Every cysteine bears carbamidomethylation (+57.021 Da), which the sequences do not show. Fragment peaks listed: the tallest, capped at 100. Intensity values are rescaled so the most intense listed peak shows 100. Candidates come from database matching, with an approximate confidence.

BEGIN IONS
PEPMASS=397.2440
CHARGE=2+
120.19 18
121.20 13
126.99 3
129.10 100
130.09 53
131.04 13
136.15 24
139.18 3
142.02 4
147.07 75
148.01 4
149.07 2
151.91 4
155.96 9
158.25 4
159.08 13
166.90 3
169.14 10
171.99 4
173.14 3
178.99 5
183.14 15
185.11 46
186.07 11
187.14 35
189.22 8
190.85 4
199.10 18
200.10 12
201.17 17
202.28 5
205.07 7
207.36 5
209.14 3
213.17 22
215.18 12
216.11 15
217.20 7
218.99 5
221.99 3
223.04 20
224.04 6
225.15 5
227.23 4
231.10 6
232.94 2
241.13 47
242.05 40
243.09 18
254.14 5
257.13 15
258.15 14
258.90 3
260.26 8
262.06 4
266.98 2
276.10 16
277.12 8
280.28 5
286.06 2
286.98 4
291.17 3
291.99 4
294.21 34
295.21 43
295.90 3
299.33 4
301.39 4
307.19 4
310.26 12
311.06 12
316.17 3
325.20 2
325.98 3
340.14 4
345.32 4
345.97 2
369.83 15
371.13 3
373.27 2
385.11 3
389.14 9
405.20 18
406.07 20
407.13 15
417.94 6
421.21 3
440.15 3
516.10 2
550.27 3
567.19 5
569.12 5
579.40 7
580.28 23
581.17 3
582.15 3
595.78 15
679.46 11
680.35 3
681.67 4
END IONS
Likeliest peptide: IVSSIFK
Confidence: moderate, 80%
Also possible: SLVSFLK - very low, 5%
Matched peaks for the leading candidate: imm(F) (120.19) | y1-H2O (129.10) | y1 (147.07) | a2 (185.11) | b2 (213.17) | y2-H2O (276.10) | y2 (294.21)

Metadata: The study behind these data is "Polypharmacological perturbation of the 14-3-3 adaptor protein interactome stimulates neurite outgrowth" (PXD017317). The specimen is from Rattus norvegicus. Sample conditions: material: cortical neuron lysate; time: 7 days in vitro; extract: GST-14-3-3 epsilon pull-down. The proteins underwent trypsin digestion. Note that the instrument was Orbitrap Fusion. Fragment tolerance: 0.5 m/z.